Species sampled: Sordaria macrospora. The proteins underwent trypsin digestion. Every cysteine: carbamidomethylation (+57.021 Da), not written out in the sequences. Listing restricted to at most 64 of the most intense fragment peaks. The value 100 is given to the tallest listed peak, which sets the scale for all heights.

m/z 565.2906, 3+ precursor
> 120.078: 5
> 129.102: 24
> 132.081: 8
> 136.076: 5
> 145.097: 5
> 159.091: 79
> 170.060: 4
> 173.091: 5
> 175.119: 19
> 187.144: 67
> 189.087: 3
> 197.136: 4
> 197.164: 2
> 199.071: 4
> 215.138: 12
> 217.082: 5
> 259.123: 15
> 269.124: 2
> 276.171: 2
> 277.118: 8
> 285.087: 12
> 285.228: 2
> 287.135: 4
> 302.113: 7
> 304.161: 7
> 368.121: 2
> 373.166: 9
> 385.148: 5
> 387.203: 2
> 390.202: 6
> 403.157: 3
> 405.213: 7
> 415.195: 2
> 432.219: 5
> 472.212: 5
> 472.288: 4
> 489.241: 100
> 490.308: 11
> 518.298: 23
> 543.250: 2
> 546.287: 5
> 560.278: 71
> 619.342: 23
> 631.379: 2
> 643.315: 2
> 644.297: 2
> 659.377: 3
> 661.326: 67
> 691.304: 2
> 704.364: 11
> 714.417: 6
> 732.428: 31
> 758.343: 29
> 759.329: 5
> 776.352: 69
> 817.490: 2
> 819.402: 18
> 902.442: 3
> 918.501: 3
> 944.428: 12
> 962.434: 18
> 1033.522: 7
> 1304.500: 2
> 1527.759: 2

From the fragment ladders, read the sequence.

The neutral mass calculated from the precursor m/z 565.2906 and charge 3+ is 1692.850 Da.

The y ions, taken from the C-terminus, build up from water plus a proton (19.018):
y1 175.119: +156.101 = R
y2 304.161: +129.042 = E
y3 432.219: +128.058 = Q
y4 489.241: +57.022 = G
y5 560.278: +71.037 = A
y6 661.326: +101.048 = T
y7 776.352: +115.026 = D
y8 962.434: +186.082 = W
Intact peptide (MH+) less the final y ion: 731.42 = a gap, not read here

In the b series, reading runs from the N-terminus and begins at a proton (1.007):
b2 215.138: +214.131 = tentatively L/I + T, order unknown
b ion 619.342: +404.204 = a gap, not read here
b ion 732.428: +113.086 = L/I
b ion 918.501: +186.073 = W

Partial sequence: [214.131 Da][404.204 Da]LWDTAGQER. Each L may be isoleucine.

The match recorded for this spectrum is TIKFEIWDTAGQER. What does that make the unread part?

Gap 214.131 -> TI (214.132)
Gap 404.204 -> KFE (404.206)
Peptide mass: 1692.847 Da (calculated).

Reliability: 99%
Fragment annotation: imm F (120.078); internal TA-CO (145.097); imm W (159.091); internal TA (173.091); y1 (175.119); a2 (187.144); internal DT-CO (189.087); internal DT-H2O (199.071); b2 (215.138); internal DT (217.082); internal KF (276.171); internal FE (277.118); y2-NH3 (287.135); internal WD (302.113); y2 (304.161); internal WDT-H2O (385.148); internal KFE-H2O (387.203); internal FEI (390.202); internal WDT (403.157); internal KFE (405.213); y3-NH3 (415.195); y3 (432.219); y4-NH3 (472.212); b4-H2O (472.288); y4 (489.241); internal IKFE (518.298); y5-NH3 (543.250); y5 (560.278); b5 (619.342); y6-H2O (643.315); y6-NH3 (644.297); y6 (661.326); b6-H2O (714.417); b6 (732.428); y7-H2O (758.343); y7-NH3 (759.329); y7 (776.352); b7 (918.501); y8-H2O (944.428); y8 (962.434)